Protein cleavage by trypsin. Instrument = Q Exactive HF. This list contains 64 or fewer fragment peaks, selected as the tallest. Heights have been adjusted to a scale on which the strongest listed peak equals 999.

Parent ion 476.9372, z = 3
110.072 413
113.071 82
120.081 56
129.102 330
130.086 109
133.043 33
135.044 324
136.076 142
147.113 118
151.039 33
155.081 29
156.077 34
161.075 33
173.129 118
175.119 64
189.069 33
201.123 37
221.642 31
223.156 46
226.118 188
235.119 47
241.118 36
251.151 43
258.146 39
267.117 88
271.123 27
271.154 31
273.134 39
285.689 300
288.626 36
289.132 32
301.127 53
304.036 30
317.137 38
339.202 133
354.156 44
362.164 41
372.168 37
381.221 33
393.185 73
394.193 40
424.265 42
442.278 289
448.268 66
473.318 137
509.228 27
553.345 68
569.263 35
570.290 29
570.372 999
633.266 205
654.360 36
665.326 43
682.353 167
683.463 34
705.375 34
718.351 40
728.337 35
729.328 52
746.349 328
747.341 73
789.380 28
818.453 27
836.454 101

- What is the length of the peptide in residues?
  The peptide has 13 residues.

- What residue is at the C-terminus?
  Lysine (K)

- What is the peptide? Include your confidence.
    KM[Oxidation]GNEGLIPGLRK, 99%

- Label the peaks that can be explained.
  129.10: y1-H2O; 130.09: y1-NH3; 147.11: y1; 285.69: y5^2; 288.63: b5^2; 317.14: b6^2; 424.27: internal PGLR; 473.32: y4; 553.35: y5-NH3; 569.26: b6-CH4SO; 570.37: y5; 633.27: b6; 682.35: b7-CH4SO; 683.46: y6; 718.35: a7; 728.34: b7-H2O; 729.33: b7-NH3; 746.35: b7

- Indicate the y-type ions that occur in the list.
  y1, y4, y5 and y6.

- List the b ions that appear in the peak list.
  b5, b6 and b7.

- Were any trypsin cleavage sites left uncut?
  2 missed, following K1 and R12.

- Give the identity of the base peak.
  The peak at m/z 570.372 is assigned to y5, which represents the last 5 residues (PGLRK), charge 1+.